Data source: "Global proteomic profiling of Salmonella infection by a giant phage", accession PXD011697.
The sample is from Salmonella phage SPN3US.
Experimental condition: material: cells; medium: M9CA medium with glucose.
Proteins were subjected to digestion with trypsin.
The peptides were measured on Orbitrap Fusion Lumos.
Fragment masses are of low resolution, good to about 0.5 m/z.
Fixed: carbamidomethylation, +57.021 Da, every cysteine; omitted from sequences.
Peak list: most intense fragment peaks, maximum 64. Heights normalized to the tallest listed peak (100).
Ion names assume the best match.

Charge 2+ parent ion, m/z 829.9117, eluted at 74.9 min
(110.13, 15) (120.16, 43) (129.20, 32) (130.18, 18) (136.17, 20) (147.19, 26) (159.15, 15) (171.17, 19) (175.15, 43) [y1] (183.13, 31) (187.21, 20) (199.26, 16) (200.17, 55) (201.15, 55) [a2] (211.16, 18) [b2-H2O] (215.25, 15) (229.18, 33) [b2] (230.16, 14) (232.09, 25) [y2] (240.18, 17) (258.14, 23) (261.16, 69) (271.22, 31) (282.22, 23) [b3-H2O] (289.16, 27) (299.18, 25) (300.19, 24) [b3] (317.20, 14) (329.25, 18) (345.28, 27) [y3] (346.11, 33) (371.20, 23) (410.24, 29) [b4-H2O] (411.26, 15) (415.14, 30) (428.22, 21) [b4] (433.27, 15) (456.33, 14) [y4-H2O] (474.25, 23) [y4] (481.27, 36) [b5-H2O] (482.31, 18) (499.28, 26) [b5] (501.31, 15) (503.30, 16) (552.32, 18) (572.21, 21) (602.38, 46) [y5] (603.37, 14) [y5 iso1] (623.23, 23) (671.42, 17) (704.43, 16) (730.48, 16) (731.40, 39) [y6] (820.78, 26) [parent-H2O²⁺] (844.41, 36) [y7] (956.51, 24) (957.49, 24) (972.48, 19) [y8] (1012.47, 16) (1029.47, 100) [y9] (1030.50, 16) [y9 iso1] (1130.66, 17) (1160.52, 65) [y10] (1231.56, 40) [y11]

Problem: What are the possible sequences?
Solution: {"EVAQAMGQLEQELGR": "99%"}